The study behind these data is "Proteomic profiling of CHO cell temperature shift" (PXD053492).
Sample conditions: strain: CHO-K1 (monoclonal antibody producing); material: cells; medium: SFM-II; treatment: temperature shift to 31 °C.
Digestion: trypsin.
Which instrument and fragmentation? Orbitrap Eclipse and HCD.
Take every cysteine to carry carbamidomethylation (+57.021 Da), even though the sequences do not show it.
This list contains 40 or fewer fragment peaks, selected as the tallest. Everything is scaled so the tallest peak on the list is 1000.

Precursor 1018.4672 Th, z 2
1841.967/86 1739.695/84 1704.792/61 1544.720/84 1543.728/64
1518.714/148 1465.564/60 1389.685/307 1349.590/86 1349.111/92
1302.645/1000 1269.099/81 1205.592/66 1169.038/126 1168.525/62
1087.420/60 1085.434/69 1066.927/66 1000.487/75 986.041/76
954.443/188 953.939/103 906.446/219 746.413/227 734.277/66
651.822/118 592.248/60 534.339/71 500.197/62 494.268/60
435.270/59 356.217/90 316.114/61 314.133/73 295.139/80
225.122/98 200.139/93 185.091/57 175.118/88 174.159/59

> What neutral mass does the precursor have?
The value is 2034.920 Da, the product of (m/z − 1.00728) and 2.

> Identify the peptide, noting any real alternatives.
* TTEGEESPGELCPDVLFR (very high)

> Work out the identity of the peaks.
ion	m/z
y11	1302.645
y12	1389.685
y6	746.413
y7	906.446
y13	1518.714
y11²⁺	651.822
y1	175.118
b3-H2O	314.133
y4	534.339
y10	1205.592
b7	734.277
b5-H2O	500.197
y15	1704.792
int. EGE	316.114
y3	435.270
b2-H2O	185.091

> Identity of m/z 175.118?
You are looking at y1 at m/z 175.118, which corresponds to the last residue (R), charge 1+.

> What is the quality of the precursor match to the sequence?
Error -0.3 ppm vs. calculated m/z 1018.4675.